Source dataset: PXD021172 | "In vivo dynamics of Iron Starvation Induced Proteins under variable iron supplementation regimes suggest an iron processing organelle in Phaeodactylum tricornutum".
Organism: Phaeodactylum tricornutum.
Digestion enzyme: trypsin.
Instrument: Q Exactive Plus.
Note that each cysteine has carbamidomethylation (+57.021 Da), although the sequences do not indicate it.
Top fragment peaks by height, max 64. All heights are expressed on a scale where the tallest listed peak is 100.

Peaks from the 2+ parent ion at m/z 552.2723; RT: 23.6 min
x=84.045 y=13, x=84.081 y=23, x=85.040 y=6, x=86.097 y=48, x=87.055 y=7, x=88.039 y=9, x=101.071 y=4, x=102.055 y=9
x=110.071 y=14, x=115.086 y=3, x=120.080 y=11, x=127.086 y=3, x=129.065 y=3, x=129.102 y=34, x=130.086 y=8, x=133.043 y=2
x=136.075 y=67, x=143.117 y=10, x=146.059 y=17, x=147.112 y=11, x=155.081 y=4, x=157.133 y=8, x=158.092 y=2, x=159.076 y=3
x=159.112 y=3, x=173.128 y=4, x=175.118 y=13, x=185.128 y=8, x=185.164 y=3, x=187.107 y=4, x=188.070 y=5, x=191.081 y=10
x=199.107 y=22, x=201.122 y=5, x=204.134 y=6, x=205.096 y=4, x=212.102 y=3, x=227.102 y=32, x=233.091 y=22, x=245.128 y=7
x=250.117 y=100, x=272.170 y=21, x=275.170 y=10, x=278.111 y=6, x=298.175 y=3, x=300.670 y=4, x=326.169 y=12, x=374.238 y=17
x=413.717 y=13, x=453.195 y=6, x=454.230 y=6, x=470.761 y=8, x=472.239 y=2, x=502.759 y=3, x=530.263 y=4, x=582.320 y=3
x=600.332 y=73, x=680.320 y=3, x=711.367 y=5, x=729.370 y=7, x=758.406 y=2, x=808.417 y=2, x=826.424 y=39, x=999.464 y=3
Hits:
* NYPEPEVGAK: confident
Calculated mass: 1102.5295 Da
Precursor error: +0.5 ppm
Matched intensity: 66%
Cleavages seen: 6 of 9
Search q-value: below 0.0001
Taxon: Phaeodactylum tricornutum
Observed mass: 1102.530 Da
Residues the ladder does not order: N1-Y2, P5-E6, G8-A9
Fragment annotation:
147.112	y1+
275.170	y3+
374.238	y4+
600.332	y6+
300.670	y6++
729.370	y7+
826.424	y8+
413.717	y8++
278.111	b2+
129.102	y1-H2O+
130.086	y1-NH3+
201.122	y2-NH3+
582.320	y6-H2O+
711.367	y7-H2O+
808.417	y8-H2O+
87.055	a1+
250.117	a2+
101.071	internal-GA-CO
129.065	internal-GA
199.107	internal-PE-CO
227.102	internal-PE
326.169	internal-PEV
453.195	internal-PEPE
454.230	internal-PEVGA
84.045	imm E-H2O
84.081	imm K-NH3
102.055	imm E
136.075	imm Y